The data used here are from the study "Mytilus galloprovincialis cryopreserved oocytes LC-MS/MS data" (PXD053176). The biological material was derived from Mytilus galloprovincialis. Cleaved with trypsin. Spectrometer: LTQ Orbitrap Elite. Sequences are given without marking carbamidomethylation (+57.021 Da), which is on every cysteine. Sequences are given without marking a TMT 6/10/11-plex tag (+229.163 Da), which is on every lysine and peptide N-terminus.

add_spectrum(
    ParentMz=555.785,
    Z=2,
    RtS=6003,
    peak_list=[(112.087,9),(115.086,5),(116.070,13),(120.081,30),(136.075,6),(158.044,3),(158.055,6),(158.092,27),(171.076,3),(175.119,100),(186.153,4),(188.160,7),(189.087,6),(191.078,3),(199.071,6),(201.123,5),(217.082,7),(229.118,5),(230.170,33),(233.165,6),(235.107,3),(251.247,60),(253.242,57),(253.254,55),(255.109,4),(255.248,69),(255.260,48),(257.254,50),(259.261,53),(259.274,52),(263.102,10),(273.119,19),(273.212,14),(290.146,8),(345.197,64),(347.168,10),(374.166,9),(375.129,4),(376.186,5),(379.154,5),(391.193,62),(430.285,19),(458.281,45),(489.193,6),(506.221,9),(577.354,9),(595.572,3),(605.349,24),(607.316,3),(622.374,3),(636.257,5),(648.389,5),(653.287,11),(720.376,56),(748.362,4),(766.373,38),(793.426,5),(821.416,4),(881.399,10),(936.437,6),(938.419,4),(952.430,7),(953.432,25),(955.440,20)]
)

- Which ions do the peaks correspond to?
  175.119 = y1+ +R, 290.146 = y2+ +D, 391.193 = y3+ +T, 506.221 = y4+ +D, 653.287 = y5+ +F, 766.373 = y6+ +L, 345.197 = b1+ +D, 458.281 = b2+ +L, 605.349 = b3+ +F, 720.376 = b4+ +D, 821.416 = b5+ +T, 158.092 = y1-NH3+, 273.119 = y2-NH3+, 374.166 = y3-NH3+, 489.193 = y4-NH3+, 636.257 = y5-NH3+, 748.362 = y6-H2O+, 430.285 = a2+, 577.354 = a3+, 793.426 = a5+, 189.087 = DT-CO internal, 199.071 = DT-H2O internal, 217.082 = DT internal, 235.107 = FD-CO internal, 263.102 = FD internal, 376.186 = LFD internal, 112.087 = imm R-NH3, 120.081 = imm F, 230.170 = cleaved tag

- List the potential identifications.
  DLFDTDR
Match probability: 0.99

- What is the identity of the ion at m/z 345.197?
  Peak at m/z 345.197, assigned b1+: the first residue (D), charge 1+.

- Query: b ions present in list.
  b1, b2, b3, b4 and b5.

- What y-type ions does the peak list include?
  y1, y2, y3, y4, y5 and y6.

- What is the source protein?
  GPR158/179 extracellular domain-containing protein (MGAL_10B008143, A0A8B6F1F9), residues 490 to 496.